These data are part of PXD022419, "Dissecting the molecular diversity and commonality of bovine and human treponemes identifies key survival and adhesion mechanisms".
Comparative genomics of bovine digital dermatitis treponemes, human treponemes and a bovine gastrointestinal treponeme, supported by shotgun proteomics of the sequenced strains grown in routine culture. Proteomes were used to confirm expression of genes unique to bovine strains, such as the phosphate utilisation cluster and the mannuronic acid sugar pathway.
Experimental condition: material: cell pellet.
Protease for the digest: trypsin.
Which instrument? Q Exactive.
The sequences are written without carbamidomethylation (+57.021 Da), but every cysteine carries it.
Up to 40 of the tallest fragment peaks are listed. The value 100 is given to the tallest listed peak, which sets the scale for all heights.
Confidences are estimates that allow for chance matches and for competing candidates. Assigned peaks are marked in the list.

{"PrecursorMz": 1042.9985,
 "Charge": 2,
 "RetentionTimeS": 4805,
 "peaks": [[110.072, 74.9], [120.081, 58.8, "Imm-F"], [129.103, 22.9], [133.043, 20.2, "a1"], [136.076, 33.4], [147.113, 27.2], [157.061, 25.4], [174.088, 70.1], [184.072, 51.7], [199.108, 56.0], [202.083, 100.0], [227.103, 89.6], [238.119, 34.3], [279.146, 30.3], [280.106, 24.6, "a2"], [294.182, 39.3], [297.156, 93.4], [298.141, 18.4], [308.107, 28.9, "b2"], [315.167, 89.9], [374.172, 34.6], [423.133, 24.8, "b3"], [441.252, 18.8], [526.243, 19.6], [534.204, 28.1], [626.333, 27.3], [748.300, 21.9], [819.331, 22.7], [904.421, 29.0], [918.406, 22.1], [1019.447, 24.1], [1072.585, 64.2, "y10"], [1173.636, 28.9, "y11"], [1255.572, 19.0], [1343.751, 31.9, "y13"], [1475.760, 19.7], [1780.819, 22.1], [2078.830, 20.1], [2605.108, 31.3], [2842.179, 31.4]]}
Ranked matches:
1. CFDTSMGLTPLEGLVMGTR - 90%
Molecular formula: C88H145N23O29S3; Bond coverage: 5 of 18; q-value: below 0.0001; Neutral mass: 2083.982 Da; Order not fixed by the main ion series: C1-F2, T4-M6, G7-L8, P10-R19
Apparently also in the isolation window: NSIPEFCVDAVVHTPYGAHPAQCYNYYDYDANFFK [z=4] - y1 at 147.11, b2 at 202.08, y2 at 294.18, b3 at 315.17, y3 at 441.25, y5 at 626.33, y7 at 904.42, y8 at 1019.45